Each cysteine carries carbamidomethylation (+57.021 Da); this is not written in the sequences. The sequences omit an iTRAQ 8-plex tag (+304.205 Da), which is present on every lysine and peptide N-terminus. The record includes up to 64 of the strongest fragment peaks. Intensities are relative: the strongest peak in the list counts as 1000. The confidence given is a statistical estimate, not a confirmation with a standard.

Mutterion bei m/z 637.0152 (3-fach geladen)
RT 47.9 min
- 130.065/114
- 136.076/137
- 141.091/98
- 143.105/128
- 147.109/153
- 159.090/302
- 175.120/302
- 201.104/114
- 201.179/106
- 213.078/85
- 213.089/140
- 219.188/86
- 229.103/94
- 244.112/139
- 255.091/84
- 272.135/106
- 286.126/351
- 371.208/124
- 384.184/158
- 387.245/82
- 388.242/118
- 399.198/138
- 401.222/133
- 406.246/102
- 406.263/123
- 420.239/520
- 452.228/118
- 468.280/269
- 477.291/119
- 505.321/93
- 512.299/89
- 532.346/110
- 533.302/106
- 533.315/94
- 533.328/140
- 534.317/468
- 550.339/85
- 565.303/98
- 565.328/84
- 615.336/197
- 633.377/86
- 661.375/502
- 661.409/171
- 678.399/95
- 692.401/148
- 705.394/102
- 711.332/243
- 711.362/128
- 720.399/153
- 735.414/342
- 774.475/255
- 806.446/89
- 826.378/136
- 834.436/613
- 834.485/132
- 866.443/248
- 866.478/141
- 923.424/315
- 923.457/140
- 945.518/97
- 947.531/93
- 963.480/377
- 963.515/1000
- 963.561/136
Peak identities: 420.239: b1; 661.375: b3; 923.424: y7; 175.120: y1; 774.475: b4; 384.184: y3-NH3; 533.328: b2; 136.076: imm. Y; 826.378: y6; 401.222: y3; 711.362: y5; 505.321: a2; 633.377: a3
First choice: DLQLVLPDYFPER - 0.99
PTMs: only the fixed ones
Formula: C82[13C]7H137N20[15N]O25
Monoisotopic mass: 1908.0300 Da
Bond coverage: 9 of 12
Species: Felis catus
Precursor neutral mass: 1908.024 Da
Order not shown by the fragments: V5-L6, Y9-F10, P11-E12

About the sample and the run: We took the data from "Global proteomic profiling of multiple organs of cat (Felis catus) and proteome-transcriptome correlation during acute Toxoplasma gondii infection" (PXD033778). The sample was sourced from Felis catus. Sample conditions: time: 7 days post-infection. Proteolytic enzyme: trypsin. Spectrometer: TripleTOF 5600.